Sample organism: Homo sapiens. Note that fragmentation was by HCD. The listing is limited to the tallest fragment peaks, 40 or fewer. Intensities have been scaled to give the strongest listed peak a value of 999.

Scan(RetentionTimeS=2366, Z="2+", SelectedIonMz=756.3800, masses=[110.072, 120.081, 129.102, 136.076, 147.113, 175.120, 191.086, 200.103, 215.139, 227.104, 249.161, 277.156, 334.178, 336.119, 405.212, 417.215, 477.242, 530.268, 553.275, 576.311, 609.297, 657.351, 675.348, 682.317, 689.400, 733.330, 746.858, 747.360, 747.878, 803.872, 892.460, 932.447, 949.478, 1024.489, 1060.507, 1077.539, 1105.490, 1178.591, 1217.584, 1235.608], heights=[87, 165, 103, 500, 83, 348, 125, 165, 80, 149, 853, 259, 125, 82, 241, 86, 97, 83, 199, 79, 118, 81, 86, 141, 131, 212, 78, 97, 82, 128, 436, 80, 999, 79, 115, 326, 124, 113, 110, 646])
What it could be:
* YIGTQGPLENTYR, confident
Modified residues: none; Elemental formula: C67H102N18O22; Calculated mass: 1510.7416 Da; Mass error: +2.5 ppm; Taxon: Homo sapiens; Neutral mass: 1510.745 Da
Peaks accounted for:
175.120  y1
553.275  y4
682.317  y5
892.460  y7
949.478  y8
1077.539  y9
1178.591  y10
1235.608  y11
277.156  b2
334.178  b3
932.447  y8-NH3
1060.507  y9-NH3
530.268  y9-H2O(2+)
609.297  y11-H2O(2+)
417.215  b4-H2O
249.161  a2
136.076  imm. Y